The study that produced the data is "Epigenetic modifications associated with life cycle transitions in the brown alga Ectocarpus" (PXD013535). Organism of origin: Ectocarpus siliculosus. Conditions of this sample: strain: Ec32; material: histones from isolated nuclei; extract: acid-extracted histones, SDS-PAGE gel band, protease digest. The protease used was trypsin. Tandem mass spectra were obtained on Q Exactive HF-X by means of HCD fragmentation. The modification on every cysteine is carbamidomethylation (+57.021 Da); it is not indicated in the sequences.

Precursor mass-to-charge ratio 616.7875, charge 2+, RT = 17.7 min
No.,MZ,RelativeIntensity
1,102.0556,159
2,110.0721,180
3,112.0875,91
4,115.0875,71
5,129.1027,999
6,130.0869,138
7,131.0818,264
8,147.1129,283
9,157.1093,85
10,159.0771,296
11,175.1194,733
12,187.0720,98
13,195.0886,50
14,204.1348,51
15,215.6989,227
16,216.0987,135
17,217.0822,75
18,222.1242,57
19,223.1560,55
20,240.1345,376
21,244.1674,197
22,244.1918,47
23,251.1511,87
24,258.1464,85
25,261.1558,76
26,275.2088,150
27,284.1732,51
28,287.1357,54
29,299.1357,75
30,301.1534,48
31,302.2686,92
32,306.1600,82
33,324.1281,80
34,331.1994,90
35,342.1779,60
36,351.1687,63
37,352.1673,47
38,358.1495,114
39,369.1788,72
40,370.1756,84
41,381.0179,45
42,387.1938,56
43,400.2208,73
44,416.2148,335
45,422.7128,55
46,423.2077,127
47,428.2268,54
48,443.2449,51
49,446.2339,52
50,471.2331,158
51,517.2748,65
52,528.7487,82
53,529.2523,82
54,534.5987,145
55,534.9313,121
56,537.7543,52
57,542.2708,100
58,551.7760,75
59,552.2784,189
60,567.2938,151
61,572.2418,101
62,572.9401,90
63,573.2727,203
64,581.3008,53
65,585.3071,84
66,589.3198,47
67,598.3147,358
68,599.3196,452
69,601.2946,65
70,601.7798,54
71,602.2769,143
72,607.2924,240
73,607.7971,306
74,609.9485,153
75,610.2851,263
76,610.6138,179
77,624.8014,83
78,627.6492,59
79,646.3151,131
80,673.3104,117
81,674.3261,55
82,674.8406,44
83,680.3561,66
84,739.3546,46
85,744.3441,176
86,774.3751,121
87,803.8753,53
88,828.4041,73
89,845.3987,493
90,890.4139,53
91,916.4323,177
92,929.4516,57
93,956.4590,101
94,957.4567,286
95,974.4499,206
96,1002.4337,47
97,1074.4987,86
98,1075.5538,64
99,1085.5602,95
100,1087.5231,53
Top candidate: SAGTATAMNSGHK
Probability: 0.99
Modified residues: none | Chemical formula: C48H81N17O19S | Calculated monoisotopic mass: 1231.5615 Da | Precursor mass error: -0.9 ppm | Intensity explained: 31% | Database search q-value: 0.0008 | Source protein: alkaline phosphatase (Esi_0002_0097, D7FQ12) | Position in protein: 105-117 | Taxon: Ectocarpus siliculosus | Observed mass: 1231.560 Da
Interpreted peaks:
147.1129  y1 +K
284.1732  y2 +H
428.2268  y4 +SG
542.2708  y5 +N
673.3104  y6 +M
744.3441  y7 +A
845.3987  y8 +T
423.2077  y8++
916.4323  y9 +A
1074.4987  y11 +GT
537.7543  y11++
573.2727  y12++ +A
159.0771  b2 +SA
216.0987  b3 +G
129.1027  y1-H2O
130.0869  y1-NH3
528.7487  y11-H2O++
299.1357  b4-H2O
370.1756  b5-H2O
131.0818  a2
301.1534  AGTA internal
110.0721  H immonium
529.2523  y11-H2O++ isotope